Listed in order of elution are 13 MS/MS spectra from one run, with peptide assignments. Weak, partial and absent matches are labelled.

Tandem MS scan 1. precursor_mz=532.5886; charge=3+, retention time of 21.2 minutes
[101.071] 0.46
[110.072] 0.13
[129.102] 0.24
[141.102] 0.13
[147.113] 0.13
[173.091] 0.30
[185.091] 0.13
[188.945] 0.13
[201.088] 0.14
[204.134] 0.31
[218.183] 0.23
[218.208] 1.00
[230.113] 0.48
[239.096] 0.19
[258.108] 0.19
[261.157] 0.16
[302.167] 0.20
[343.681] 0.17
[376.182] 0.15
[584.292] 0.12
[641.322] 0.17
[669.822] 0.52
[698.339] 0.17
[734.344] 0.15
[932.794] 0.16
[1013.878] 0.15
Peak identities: -
Leading candidate: unassigned

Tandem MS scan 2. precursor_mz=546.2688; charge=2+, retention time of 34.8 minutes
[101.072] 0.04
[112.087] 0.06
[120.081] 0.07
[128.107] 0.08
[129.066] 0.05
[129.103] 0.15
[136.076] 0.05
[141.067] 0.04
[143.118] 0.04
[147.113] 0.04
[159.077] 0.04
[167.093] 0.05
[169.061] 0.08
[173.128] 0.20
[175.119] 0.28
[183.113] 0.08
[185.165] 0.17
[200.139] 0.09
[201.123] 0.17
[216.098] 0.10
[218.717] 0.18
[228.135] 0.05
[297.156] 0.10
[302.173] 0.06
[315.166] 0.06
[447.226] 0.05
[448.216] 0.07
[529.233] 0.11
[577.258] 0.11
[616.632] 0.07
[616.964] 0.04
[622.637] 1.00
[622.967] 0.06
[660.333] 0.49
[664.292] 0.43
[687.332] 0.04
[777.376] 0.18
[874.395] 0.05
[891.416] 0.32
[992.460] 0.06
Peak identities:
y5+: 664.292
y7+: 891.416
y1+: 175.119
a2+: 173.128
y6+: 777.376
b2+: 201.123
y4+: 577.258
b3-H2O+: 297.156
b2-H2O+: 183.113
y3+: 448.216
y8+: 992.460
imm. R-NH3: 112.087
b3+: 315.166
y7-NH3+: 874.395
Leading candidate: VTNLSED(+57.02)TR
Certainty: 70%
Other candidates: VTNLSE(+57.02)DTR - 5%
The peaks do not settle the modification site.

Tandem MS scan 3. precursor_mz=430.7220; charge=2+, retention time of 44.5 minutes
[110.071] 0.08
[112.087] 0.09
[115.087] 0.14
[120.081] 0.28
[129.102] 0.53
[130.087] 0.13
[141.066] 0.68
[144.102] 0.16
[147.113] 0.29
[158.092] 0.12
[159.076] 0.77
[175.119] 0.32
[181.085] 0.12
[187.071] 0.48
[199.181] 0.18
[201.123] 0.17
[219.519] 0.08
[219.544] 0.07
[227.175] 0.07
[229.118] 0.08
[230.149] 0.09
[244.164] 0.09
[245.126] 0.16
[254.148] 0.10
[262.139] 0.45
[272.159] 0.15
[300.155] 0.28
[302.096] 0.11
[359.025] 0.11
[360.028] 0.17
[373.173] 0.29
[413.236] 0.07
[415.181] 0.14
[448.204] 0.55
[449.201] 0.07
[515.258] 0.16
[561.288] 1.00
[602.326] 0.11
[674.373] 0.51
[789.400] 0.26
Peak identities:
y4+: 561.288
a2+: 159.076
y3+: 448.204
y1-H2O+: 129.102
y5+: 674.373
b2+: 187.071
y2+: 262.139
y1+: 147.113
b3+: 300.155
y6+: 789.400
internal-IL-CO: 199.181
internal-DI-CO: 201.123
a3+: 272.159
internal-LE(+57.02)D: 415.181
y1-NH3+: 130.087
internal-E(+57.02)D: 302.096
internal-DI: 229.118
internal-IL: 227.175
b4+: 413.236
Leading candidate: ADILE(+57.02)DK
Certainty: 75%

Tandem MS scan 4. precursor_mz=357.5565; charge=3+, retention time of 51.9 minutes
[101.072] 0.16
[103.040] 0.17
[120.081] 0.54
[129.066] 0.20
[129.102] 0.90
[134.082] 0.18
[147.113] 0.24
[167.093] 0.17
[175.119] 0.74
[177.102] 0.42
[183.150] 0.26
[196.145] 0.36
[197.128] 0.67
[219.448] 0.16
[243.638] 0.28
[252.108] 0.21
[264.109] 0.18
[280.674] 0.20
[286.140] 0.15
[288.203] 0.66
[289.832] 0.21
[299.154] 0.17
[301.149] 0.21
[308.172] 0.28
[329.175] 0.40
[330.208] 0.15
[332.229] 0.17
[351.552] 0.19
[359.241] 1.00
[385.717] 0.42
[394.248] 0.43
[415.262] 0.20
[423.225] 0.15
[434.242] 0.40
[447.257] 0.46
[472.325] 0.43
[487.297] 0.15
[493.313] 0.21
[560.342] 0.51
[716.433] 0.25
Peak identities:
y1-H2O+: 129.102
y4+: 560.342
y3+: 447.257
b4-H2O+: 394.248
y6+: 716.433
y1+: 147.113
b5-H2O+: 493.313
y4++: 280.674
y7++: 415.262
precursor-H2O+++: 351.552
y2+: 332.229
a1+: 101.072
y5++: 330.208
Leading candidate: QILGVIDK(+57.02)K
Certainty: 60%
Other candidates: QILGVID(+57.02)KK - 10%
The peaks do not settle the modification site.

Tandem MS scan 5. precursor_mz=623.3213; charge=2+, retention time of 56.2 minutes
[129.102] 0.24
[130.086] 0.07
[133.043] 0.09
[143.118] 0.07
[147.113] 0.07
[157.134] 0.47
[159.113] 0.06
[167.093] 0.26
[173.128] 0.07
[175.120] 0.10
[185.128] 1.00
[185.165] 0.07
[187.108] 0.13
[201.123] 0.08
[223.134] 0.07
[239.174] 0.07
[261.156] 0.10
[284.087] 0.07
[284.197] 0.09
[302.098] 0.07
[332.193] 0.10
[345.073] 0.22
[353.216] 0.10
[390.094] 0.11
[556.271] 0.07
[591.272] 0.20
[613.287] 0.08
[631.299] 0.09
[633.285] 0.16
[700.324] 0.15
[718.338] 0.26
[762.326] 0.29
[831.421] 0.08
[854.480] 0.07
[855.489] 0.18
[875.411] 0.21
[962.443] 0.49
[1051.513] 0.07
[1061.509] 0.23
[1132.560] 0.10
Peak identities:
b2+: 185.128
y8+: 962.443
a2+: 157.134
y6+: 762.326
y1-H2O+: 129.102
y9+: 1061.509
y7+: 875.411
y5+: 633.285
internal-VS: 187.108
y2+: 261.156
y3+: 332.193
b4-H2O+: 353.216
b3+: 284.197
internal-SI: 201.123
internal-DE(+57.02): 302.098
y1-NH3+: 130.086
y1+: 147.113
internal-SI-CO: 173.128
internal-DE(+57.02)-H2O: 284.087
internal-VS-CO: 159.113
Leading candidate: IAVSIEDE(+57.02)ANK
Certainty: 45%
Other candidates: IAVSIED(+57.02)EANK - 30%
The peaks do not settle the modification site.

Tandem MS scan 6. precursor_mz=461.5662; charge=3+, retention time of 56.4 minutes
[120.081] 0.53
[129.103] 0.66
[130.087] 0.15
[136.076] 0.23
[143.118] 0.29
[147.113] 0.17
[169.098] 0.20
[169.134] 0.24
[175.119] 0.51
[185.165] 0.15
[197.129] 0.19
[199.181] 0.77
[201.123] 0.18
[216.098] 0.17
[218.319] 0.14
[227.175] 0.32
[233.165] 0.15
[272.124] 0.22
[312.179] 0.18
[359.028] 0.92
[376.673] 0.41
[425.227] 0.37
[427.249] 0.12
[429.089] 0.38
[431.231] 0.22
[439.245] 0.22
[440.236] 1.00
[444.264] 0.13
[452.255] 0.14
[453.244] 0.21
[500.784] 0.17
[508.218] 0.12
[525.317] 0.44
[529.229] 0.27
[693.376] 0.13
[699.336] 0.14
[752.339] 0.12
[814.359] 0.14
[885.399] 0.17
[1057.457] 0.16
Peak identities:
a2+: 199.181
y1+: 175.119
b2+: 227.175
y8++: 529.229
y2+: 312.179
y7+: 885.399
y8+: 1057.457
y5+: 699.336
y6+: 814.359
Leading candidate: LLVD(+57.02)ADNC(+57.02)LHR
Certainty: 75%

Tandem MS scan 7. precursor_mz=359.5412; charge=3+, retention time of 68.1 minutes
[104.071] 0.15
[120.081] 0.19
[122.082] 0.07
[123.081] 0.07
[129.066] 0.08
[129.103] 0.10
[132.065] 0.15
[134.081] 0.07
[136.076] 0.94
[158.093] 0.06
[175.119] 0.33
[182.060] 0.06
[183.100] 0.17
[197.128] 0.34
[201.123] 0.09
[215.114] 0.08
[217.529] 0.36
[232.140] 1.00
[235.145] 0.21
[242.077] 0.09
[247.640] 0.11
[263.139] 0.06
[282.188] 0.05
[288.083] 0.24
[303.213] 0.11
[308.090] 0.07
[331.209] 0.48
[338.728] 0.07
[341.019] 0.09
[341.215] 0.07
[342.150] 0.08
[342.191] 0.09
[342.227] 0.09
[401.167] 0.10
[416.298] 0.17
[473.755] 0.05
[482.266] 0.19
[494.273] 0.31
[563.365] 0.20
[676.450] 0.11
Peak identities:
y1+: 175.119
y4+: 563.365
y7++: 482.266
imm. F: 120.081
y3+: 416.298
y5+: 676.450
y2+: 303.213
b3+: 401.167
y5++: 338.728
y1-NH3+: 158.093
y4++: 282.188
y7-NH3++: 473.755
Leading candidate: LD(+57.02)DLFLKR
Certainty: 35%
Other candidates: LDD(+57.02)LFLKR - 35%; (+57.02)-LDDLFLKR - 5%
The peaks do not settle the modification site.

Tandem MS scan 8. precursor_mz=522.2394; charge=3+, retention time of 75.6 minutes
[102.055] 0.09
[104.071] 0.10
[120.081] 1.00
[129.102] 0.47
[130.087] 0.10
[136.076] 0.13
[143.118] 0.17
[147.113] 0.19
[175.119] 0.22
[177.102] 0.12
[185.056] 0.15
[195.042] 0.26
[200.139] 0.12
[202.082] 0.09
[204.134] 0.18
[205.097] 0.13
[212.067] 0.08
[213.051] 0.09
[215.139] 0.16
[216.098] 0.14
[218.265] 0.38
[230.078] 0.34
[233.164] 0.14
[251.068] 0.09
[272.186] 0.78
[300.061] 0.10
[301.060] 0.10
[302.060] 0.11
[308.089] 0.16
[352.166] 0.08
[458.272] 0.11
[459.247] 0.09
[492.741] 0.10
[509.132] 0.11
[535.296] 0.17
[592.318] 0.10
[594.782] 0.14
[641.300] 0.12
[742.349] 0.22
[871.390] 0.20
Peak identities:
imm. F: 120.081
y1-H2O+: 129.102
b2+: 230.078
y6+: 742.349
y7+: 871.390
y1+: 147.113
y10++: 594.782
y5+: 641.300
y1-NH3+: 130.087
y8++: 492.741
b2-NH3+: 213.051
a2+: 202.082
imm. E: 102.055
internal-FGF: 352.166
b2-H2O+: 212.067
Leading candidate: DNFGFIETANH(+57.02)DK
Certainty: 55%
Other candidates: DNFGFIETANHD(+57.02)K - 15%
The peaks do not settle the modification site.

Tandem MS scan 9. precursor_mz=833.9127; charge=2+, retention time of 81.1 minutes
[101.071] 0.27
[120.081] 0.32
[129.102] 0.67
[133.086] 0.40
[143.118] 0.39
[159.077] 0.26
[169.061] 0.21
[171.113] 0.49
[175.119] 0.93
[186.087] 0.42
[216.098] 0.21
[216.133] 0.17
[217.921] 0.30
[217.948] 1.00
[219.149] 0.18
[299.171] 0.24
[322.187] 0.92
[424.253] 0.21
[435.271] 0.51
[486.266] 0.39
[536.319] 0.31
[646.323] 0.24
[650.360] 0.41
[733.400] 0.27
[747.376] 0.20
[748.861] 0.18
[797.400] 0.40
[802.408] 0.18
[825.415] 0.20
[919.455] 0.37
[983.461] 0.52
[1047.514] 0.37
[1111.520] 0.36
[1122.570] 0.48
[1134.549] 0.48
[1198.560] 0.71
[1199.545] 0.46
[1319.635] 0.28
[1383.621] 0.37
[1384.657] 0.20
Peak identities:
y1+: 175.119
y2+: 322.187
y9+: 1198.560
y7+: 983.461
y3+: 435.271
b2+: 171.113
y9-CH4SO+: 1134.549
internal-GQ: 186.087
y5+: 650.360
y6+: 797.400
a2+: 143.118
y11+: 1383.621
y8+: 1111.520
imm. F: 120.081
y4+: 536.319
y11-CH4SO+: 1319.635
imm. Q: 101.071
y6-CH4SO+: 733.400
internal-IGQ: 299.171
internal-QS: 216.098
y12++: 748.861
Leading candidate: LGIGQSQE(+57.02)M(+15.99)NTLFR
Certainty: 90%
Elemental formula: C70H115N21O24S
Matched intensity: 58%

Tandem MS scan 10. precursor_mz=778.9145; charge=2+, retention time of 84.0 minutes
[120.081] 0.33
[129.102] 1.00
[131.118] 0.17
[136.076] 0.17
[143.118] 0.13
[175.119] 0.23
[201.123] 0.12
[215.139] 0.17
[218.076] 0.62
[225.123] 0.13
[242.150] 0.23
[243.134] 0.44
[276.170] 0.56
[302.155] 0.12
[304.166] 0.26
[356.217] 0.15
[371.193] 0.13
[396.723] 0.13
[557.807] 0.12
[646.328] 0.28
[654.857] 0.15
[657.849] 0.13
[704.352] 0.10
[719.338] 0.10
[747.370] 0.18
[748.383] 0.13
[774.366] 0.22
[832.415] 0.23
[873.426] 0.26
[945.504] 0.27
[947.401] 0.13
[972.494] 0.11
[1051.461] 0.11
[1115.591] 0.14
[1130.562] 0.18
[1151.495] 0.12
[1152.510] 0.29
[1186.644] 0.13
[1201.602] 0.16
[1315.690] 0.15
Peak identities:
b2+: 243.134
y8+: 873.426
y1+: 175.119
internal-IAG: 242.150
y7+: 774.366
y11+: 1130.562
a2+: 215.139
y12+: 1201.602
b3+: 356.217
y13++: 657.849
internal-EIAG: 371.193
b2-H2O+: 225.123
y9+: 972.494
Leading candidate: LEIAGTVVGHW(+3.99)AGSR
Certainty: 80%

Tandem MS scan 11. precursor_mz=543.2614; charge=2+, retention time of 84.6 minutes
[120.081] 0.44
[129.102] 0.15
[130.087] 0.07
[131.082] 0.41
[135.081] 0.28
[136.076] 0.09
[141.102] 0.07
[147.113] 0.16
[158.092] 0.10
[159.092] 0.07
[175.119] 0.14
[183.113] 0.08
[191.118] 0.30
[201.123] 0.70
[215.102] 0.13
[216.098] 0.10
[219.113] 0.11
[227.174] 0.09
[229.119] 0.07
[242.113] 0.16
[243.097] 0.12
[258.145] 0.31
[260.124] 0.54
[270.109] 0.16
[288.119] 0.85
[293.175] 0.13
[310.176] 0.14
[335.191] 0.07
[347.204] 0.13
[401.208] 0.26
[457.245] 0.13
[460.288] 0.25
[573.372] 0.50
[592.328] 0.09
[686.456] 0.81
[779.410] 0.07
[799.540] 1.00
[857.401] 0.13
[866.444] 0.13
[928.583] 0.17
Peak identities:
a2+: 201.123
imm. F: 120.081
y1+: 147.113
y1-H2O+: 129.102
y2+: 310.176
y6+: 857.401
y3+: 457.245
imm. Y: 136.076
b2+: 229.119
y1-NH3+: 130.087
Leading candidate: DIE(+57.02)DVFYK
Certainty: 35%
Other candidates: DIED(+57.02)VFYK - 30%
The peaks do not settle the modification site.

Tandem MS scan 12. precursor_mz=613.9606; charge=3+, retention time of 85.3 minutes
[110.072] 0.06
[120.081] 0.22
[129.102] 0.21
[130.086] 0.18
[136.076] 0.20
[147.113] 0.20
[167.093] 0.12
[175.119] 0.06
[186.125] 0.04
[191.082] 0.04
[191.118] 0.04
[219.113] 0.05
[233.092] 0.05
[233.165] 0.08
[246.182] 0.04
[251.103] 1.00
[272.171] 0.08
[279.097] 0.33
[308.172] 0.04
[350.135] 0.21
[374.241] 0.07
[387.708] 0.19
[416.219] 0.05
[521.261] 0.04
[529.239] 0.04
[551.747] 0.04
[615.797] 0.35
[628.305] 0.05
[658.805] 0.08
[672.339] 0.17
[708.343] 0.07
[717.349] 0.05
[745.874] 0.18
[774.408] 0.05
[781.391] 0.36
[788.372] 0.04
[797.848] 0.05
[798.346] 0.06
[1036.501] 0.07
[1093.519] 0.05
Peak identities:
a2+: 251.103
y13++: 781.391
y10++: 615.797
b2+: 279.097
imm. F: 120.081
y1-H2O+: 129.102
b3+: 350.135
y1+: 147.113
imm. Y: 136.076
y7++: 387.708
y12++: 745.874
y1-NH3+: 130.086
y11++: 672.339
y9+: 1036.501
y4+: 374.241
imm. H: 110.072
b13++ M+1: 798.346
y7+: 774.408
internal-AF: 219.113
b13++: 797.848
internal-IH(+57.02): 308.172
y2+: 246.182
internal-AF-CO: 191.118
y13+++: 521.261
Leading candidate: DYAFIH(+57.02)FDERDGAVK
Certainty: 60%
Other candidates: DYAFIHFD(+57.02)ERDGAVK - 15%
The peaks do not settle the modification site.

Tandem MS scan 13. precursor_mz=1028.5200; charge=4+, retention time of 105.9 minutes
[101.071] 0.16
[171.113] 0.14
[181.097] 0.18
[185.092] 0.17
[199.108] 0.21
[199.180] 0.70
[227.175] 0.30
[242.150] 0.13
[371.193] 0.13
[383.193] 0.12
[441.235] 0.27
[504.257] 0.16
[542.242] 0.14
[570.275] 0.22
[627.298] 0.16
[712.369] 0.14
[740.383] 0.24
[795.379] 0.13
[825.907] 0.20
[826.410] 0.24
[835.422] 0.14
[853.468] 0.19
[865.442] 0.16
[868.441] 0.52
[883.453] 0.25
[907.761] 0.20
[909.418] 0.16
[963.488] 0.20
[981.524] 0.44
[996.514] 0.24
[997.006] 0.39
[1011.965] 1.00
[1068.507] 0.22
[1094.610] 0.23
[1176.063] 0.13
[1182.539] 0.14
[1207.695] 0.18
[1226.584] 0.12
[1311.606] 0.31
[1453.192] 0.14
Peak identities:
y7+: 981.524
y8+: 1094.610
b5+: 542.242
Leading candidate: ELDPSAVLPLDC(+57.02)LLAFVFFDANWC(+57.02)GYLHRRDLER with an M+3 precursor
Certainty: 35%

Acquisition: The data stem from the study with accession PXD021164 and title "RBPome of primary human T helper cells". The sample is from Homo sapiens. The study maps RNA-binding proteins (the RBPome) of primary T helper cells by UV crosslinking followed by oligo-dT RNA interactome capture and orthogonal organic phase separation. This human RNA interactome capture subset compares UV-crosslinked with non-crosslinked CD4+ T cell blasts cultured under TH0 conditions from separate donors, plus one induced regulatory T cell sample. Experimental condition: material: CD4+ T helper cells (TH0 culture); treatment: UV crosslinking; extract: oligo-dT RNA interactome capture eluate, RNase treated. The protease here was trypsin. Note that the data were acquired on Q Exactive HF with HCD fragmentation.